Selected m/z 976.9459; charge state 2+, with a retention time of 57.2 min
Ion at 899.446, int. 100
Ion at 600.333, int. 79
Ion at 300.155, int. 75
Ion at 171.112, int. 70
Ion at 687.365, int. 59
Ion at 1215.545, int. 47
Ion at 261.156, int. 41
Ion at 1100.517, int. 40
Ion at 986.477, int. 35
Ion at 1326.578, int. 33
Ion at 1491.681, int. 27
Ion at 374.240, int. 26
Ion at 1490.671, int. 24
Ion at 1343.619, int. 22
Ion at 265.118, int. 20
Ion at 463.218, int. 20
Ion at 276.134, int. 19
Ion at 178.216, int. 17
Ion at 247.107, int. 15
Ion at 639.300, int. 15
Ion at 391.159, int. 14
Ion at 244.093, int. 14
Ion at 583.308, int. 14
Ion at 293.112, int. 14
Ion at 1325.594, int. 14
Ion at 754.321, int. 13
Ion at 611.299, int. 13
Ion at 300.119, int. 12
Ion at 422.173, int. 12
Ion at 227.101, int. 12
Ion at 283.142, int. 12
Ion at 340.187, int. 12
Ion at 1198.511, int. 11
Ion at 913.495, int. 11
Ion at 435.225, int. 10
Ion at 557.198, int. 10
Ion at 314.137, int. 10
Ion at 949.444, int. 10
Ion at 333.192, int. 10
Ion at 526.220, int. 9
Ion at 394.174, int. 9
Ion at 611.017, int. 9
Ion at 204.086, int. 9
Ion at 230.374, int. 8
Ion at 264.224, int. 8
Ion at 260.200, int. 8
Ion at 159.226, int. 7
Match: AVEYFQDNSPDSPELNK
Match confidence: firm, 99%
Runners-up: none
Modified residues: none; Molecular formula: C85H125N21O32; Calculated monoisotopic mass: 1951.8800 Da; Error: -1.4 ppm; Explained intensity: 80%; Bond coverage: 11 of 16; From protein: Exocyst complex component 7 (EXOC7, Q9UPT5); Protein positions: 122-138; Organism: Homo sapiens; Precursor neutral mass: 1951.877 Da
Peak identities: 171.11 is b2, 227.10 is int. PE, 244.09 is int. QD, 261.16 is y2, 265.12 is int. EY-CO, 276.13 is int. FQ, 293.11 is int. EY, 300.12 is int. SPD, 300.16 is b3, 340.19 is int. PEL, 374.24 is y3, 391.16 is int. FQD, 435.23 is a4, 463.22 is b4, 583.31 is y5-NH3, 600.33 is y5, 639.30 is int. PDSPEL, 687.37 is y6, 899.45 is y8, 986.48 is y9, 1100.52 is y10, 1198.51 is y11-NH3, 1215.55 is y11, 1325.59 is y12-H2O, 1326.58 is y12-NH3, 1490.67 is y13, 1491.68 is y13 iso1

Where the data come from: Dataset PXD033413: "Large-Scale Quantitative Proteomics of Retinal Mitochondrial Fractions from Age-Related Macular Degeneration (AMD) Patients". Taxon: Homo sapiens. The sample: material: retinal pigment epithelium, organelle-enriched fraction; clinical group: early AMD (Minnesota Grading System stage 2). Protease for the digest: trypsin. Instrument used: Orbitrap Fusion Lumos.